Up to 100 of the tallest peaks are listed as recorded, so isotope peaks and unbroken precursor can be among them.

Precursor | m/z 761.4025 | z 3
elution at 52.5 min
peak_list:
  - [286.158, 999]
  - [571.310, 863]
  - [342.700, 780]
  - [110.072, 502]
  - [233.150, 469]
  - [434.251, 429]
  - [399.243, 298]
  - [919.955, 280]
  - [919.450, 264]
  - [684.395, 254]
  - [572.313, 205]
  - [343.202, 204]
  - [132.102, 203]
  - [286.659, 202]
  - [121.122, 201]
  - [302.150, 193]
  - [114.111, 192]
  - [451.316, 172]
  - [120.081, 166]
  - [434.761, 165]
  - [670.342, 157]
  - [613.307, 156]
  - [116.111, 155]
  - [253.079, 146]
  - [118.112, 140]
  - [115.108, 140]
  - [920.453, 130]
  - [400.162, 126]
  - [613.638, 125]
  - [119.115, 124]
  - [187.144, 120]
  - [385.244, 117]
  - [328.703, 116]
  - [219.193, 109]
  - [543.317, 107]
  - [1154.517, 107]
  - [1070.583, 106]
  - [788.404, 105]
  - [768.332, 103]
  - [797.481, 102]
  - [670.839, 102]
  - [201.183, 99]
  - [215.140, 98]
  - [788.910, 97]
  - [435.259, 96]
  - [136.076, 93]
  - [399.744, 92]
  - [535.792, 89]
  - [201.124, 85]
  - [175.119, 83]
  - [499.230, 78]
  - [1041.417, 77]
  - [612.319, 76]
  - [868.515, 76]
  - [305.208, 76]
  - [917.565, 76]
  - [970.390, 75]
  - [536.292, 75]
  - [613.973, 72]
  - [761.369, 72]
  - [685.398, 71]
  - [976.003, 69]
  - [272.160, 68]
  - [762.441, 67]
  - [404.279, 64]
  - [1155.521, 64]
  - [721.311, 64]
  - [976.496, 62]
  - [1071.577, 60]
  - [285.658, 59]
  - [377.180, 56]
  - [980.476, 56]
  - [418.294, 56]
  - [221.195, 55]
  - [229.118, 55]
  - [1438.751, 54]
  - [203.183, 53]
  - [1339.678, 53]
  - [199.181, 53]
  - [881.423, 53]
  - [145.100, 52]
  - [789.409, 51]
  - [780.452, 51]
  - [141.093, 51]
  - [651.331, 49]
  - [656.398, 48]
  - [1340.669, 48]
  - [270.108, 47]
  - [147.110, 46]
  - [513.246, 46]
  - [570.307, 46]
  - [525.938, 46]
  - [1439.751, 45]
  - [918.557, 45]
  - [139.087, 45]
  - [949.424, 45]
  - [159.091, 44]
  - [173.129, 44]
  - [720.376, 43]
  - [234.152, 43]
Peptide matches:
1. [+304.2054]-EHIIASDGPDVHFDLVTL: 0.99
Modifications: an iTRAQ 8-plex tag on the N-terminus
Elemental formula: C96[13C]7H160N25[15N]O32
Calculated mass: 2281.1897 Da
Precursor error: -1.8 ppm
Matched intensity: 73%
Protein match: VCBS repeat-containing protein (C7M84_000902, A0A423TV81)
Neutral mass: 2281.186 Da
Termini: one end was not made by the enzyme
Order taken from the database: S6-D7, G8-D10, F13-D14
Explained peaks: imm(H) at 110.07 | reporter at 114.11 | reporter at 115.11 | reporter at 116.11 | reporter at 118.11 | reporter at 119.12 | reporter at 121.12 | y1 at 132.10 | int(VT-CO) at 173.13 | int(VT) at 201.12 | y2-H2O at 215.14 | int(DL) at 229.12 | y2 at 233.15 | y2 iso1 at 234.15 | int(DGP) at 270.11 | int(IAS) at 272.16 | b2++ at 286.16 | b2++ iso1 at 286.66 | b3++ at 342.70 | b3++ iso1 at 343.20 | int(IIAS) at 385.24 | b4++ at 399.24 | b4++ iso1 at 399.74 | int(HFD) at 400.16 | b1 at 434.25 | b5++ at 434.76 | b5++ iso1 at 435.26 | int(DVHF) at 499.23 | int(HFDL) at 513.25 | b7++ at 535.79 | b7++ iso1 at 536.29 | a2 at 543.32 | b2 at 571.31 | b2 iso1 at 572.31 | a3 at 656.40 | b10++ at 670.34 | b10++ iso1 at 670.84 | b3 at 684.40 | b3 iso1 at 685.40 | b12++ at 788.40 | b12++ iso1 at 788.91 | b12++ iso2 at 789.41 | b4 at 797.48 | b5 at 868.52 | b14++ at 919.45 | b14++ iso1 at 919.96 | b14++ iso2 at 920.45 | b15++ at 976.00 | b15++ iso1 at 976.50 | b7 at 1070.58 | b7 iso1 at 1071.58 | b10 at 1339.68 | b11 at 1438.75 | b11 iso1 at 1439.75

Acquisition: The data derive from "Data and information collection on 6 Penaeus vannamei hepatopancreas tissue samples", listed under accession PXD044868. In terms of species, the sample is from Penaeus vannamei. Experimental condition: material: hepatopancreas; treatment: white spot syndrome virus infection; time: 12 h post infection. Digestion protease: trypsin. Note that the instrument was Q Exactive HF.